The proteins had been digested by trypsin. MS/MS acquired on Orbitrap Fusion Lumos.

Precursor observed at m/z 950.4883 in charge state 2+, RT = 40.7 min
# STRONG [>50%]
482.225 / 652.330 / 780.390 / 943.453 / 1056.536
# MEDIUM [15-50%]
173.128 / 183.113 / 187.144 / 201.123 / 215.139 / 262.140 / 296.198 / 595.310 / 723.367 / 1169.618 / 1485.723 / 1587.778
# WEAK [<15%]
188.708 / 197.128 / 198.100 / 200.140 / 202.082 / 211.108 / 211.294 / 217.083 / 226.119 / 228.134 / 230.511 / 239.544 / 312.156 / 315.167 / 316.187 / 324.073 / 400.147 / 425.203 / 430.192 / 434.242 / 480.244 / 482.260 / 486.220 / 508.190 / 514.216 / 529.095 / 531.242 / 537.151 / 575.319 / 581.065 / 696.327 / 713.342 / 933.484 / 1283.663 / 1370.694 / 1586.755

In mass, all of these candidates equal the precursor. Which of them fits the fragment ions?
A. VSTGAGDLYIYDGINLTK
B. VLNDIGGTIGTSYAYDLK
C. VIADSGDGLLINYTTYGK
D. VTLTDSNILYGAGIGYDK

(D)
Matches among the b and y ions: 0 for A, 0 for B, 0 for C and 14 for D.

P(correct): 99%
Peak annotations: 1056.54 -> y10, 780.39 -> y8, 943.45 -> y9, 482.23 -> y4, 652.33 -> y6, 201.12 -> b2, 262.14 -> y2, 215.14 -> internal TL, 173.13 -> a2, 296.20 -> b3-H2O, 183.11 -> b2-H2O, 723.37 -> y7, 1169.62 -> y11, 187.14 -> internal TL-CO, 595.31 -> y5, 1485.72 -> y14, 1370.69 -> y13, 202.08 -> internal SN, 315.17 -> internal SNI, 425.20 -> y3, 430.19 -> internal DSNI, 228.13 -> internal NI, 713.34 -> b7-H2O, 1283.66 -> y12, 316.19 -> internal TLT, 217.08 -> internal TD, 197.13 -> internal TL-H2O, 200.14 -> internal NI-CO